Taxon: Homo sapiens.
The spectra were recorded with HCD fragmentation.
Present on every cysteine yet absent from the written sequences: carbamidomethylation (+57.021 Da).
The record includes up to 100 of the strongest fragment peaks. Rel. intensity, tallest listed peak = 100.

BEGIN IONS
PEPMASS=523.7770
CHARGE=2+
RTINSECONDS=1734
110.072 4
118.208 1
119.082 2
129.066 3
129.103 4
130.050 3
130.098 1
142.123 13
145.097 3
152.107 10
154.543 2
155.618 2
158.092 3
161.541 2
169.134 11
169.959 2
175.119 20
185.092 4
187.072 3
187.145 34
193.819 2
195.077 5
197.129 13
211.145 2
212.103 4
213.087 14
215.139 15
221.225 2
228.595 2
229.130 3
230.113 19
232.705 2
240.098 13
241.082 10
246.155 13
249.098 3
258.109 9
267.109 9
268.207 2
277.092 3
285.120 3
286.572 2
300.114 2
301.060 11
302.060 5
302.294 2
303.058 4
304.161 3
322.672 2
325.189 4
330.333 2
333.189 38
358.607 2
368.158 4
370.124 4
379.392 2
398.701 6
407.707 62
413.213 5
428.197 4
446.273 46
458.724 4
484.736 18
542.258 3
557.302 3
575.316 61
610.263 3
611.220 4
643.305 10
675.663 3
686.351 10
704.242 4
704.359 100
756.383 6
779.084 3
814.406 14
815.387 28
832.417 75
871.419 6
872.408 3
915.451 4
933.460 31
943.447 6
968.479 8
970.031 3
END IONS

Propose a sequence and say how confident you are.
#1 LTQEELSAR [very strong, 99%]

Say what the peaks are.
y1-NH3 (158.092) | y1 (175.119) | a2 (187.145) | b2-H2O (197.129) | internal TQ-H2O (212.103) | b2 (215.139) | y2-NH3 (229.130) | internal TQ (230.113) | internal QE-H2O (240.098) | y2 (246.155) | internal QE (258.109) | b3-H2O (325.189) | y3 (333.189) | y7-H2O 2+ (407.707) | y4 (446.273) | y8-NH3 2+ (458.724) | y5-H2O (557.302) | y5 (575.316) | y6-H2O (686.351) | y6 (704.359) | y7-H2O (814.406) | y7-NH3 (815.387) | y7 (832.417) | y8-H2O (915.451) | y8 (933.460)

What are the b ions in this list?
b2.

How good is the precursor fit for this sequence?
m/z (calc) = 523.7775; error = -0.9 ppm.

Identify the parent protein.
Coiled-coil domain-containing protein 97 (CCDC97, Q96F63), residues 193 to 201.

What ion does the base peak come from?
The m/z 704.359 peak is y6, meaning the last 6 residues (EELSAR), charge 1+.